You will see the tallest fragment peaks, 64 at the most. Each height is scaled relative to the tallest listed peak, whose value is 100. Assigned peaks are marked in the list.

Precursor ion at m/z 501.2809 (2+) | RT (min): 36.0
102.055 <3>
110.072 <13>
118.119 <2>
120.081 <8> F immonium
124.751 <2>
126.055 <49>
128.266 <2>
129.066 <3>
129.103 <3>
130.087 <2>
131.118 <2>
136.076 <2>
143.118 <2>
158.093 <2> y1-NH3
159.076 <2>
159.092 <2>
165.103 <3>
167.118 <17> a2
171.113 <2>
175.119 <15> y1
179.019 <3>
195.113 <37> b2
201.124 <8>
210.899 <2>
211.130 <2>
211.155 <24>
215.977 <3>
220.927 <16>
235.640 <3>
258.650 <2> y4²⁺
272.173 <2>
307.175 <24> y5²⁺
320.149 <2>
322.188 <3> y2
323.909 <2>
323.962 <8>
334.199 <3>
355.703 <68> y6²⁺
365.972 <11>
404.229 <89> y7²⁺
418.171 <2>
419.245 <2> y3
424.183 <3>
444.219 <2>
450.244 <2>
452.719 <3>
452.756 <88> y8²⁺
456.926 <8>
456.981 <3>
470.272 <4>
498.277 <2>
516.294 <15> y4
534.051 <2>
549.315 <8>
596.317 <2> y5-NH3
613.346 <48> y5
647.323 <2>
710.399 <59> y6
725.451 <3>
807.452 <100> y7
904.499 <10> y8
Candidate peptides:
1) PPPPPPPFR (99%)
Molecular formula: C50H72N12O10; Explained intensity: 72%; Bond coverage: 8 of 8; Protein: Serine/threonine-protein phosphatase 1 regulatory subunit 10 (PPP1R10, Q96QC0); Measured neutral mass: 1000.547 Da

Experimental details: Sample organism: Homo sapiens. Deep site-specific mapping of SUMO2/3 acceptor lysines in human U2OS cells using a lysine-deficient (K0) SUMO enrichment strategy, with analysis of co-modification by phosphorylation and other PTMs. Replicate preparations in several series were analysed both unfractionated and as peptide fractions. Experimental condition: strain: U2OS; material: cells; method: Q Exactive HF; fraction: F3. Fragmentation used: HCD.